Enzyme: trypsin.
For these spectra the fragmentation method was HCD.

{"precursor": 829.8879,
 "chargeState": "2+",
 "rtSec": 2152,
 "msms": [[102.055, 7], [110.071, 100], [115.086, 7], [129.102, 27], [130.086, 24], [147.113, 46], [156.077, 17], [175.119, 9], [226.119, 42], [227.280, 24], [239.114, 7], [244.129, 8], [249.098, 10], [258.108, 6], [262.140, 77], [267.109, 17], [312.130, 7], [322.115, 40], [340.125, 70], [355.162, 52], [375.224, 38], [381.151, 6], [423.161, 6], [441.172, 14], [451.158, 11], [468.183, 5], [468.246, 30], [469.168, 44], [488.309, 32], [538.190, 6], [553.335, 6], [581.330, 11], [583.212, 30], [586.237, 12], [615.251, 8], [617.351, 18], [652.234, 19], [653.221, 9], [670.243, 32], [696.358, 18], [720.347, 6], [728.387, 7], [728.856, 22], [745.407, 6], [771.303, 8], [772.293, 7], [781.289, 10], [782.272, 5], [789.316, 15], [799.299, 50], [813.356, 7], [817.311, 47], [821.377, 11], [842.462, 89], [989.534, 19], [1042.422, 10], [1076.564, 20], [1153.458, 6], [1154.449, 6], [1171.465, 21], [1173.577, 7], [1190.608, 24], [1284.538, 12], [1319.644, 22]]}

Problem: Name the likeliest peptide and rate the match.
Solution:
- SDHENSFPQELLDK: near certain, 99%

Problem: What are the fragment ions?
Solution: E immonium 102.06, H immonium 110.07, y1-18 129.10, y1-17 130.09, y1 147.11, int PQ 226.12, int HE-28 239.11, y2-18 244.13, int HE-18 249.10, int QE 258.11, y2 262.14, int HE 267.11, a3 312.13, b3-18 322.12, b3 340.13, int PQE 355.16, y3 375.22, int HEN 381.15, a4 441.17, b4-18 451.16, int HENS 468.18, int PQEL 468.25, b4 469.17, y4 488.31, int PQELL 581.33, b5 583.21, b10^2 586.24, y5 617.35, b6-18 652.23, b6-17 653.22, b6 670.24, int PQELLD 696.36, y12-17^2 720.35, y6-17 728.39, y12^2 728.86, y6 745.41, a7 789.32, b7-18 799.30, b7 817.31, prec-17^2 821.38, y7 842.46, y8 989.53, b9 1042.42, y9 1076.56, b10-18 1153.46, b10-17 1154.45, b10 1171.47, y10-17 1173.58, y10 1190.61, y11 1319.64